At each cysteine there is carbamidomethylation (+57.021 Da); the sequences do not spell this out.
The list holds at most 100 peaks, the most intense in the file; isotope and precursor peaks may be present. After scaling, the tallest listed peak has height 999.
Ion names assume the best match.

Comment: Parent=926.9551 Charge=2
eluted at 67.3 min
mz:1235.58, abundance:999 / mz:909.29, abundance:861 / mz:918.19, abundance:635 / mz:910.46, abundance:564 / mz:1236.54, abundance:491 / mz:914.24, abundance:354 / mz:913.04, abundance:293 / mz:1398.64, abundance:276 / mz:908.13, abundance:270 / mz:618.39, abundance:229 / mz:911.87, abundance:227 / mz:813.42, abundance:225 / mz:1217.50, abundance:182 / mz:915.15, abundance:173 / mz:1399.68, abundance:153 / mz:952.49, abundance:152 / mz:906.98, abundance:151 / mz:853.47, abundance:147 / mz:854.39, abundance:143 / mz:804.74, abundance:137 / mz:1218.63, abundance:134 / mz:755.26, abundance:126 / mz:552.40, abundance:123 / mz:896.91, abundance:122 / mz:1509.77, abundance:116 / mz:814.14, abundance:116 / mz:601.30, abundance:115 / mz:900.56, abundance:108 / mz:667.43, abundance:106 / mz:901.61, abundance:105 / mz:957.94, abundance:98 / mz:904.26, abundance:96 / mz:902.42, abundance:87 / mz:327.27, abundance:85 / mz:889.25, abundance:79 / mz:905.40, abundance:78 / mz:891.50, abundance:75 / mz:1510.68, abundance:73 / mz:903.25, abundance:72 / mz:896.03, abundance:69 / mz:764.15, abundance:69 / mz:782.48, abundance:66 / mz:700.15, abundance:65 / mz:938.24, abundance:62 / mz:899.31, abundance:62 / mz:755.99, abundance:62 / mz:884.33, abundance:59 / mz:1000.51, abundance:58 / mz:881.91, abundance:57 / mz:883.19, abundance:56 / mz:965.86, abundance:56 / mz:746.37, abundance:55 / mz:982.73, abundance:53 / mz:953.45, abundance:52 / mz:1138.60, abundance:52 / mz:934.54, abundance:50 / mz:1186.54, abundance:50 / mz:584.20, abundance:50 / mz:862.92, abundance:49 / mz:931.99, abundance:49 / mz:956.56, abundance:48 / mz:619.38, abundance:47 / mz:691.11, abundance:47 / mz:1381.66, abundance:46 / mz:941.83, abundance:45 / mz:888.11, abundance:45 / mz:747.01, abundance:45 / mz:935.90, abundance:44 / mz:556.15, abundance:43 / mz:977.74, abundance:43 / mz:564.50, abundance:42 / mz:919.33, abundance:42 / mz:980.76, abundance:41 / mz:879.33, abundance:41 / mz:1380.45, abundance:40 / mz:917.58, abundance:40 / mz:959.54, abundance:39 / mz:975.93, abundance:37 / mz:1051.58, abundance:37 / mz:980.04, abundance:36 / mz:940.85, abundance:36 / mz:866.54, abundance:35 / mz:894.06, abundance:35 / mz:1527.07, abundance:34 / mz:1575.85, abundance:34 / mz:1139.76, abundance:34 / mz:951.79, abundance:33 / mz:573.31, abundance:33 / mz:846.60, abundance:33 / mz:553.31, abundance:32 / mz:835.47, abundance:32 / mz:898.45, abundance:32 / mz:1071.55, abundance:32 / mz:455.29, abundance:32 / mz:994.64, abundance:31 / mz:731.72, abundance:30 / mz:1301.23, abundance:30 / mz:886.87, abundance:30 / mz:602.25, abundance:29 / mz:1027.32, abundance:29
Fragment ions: 552.40 y(4), 667.43 y(5) +D, 782.48 y(6) +D, 853.47 y(7) +A, 952.49 y(8) +V, 1051.58 y(9) +V, 1138.60 y(10) +S, 1235.58 y(11) +P, 1398.64 y(12) +Y, 813.42 y(14)²⁺ +VQ, 327.27 b(3) +NIV, 455.29 b(4) +Q, 618.39 b(5) +Y, 1000.51 b(9), 1071.55 b(10) +A, 1186.54 b(11) +D, 1575.85 b(14) +DHH, 835.47 y(7)-H2O, 934.54 y(8)-H2O, 1217.50 y(11)-H2O, 1381.66 y(12)-NH3, 1509.77 y(13)-NH3, 601.30 b(5)-NH3, 982.73 b(9)-H2O, 918.19 parent-H2O²⁺, 553.31 y(4) isotope, 602.25 b(5)-NH3 isotope, 619.38 b(5) isotope, 953.45 y(8) isotope, 1139.76 y(10) isotope, 1218.63 y(11)-H2O isotope, 1236.54 y(11) isotope, 1399.68 y(12) isotope, 1510.68 y(13)-NH3 isotope
Plausible peptides:
1) NIVQYPSVVADDHHMK, 0.99
Elemental formula: C81H125N23O25S
Mass error: +1.0 ppm
Backbone bonds with an ion: 12 of 15
Measured neutral mass: 1851.896 Da
Stretches of unproven order: N1-I2, M15-K16

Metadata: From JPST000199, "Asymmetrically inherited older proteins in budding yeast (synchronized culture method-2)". Organism(s): Saccharomyces cerevisiae. The study seeks yeast proteins whose older copies are preferentially retained by mother cells at division, which may contribute to replicative aging. Virgin G1 cells were grown through one synchronized cycle while newly synthesized proteins were labelled with stable-isotope amino acids; mother and daughter cells were then separated and their proteomes analysed in three datasets, each fractionated. Virgin G1 cells cell-surface biotinylated, one synchronized cycle with stable-isotope amino acid labelling of new proteins; mothers and daughters separated; proteins fractionated (24 fractions) and analysed by LC-MS/MS on LTQ Orbitrap. Conditions of this sample: run type: fraction series; material: daughter cells; time: one synchronized cell cycle from virgin G1 cells; fraction: 13. Proteolysis: trypsin. Measured on LTQ Orbitrap. The fragment scans are low resolution (about ±0.5 m/z).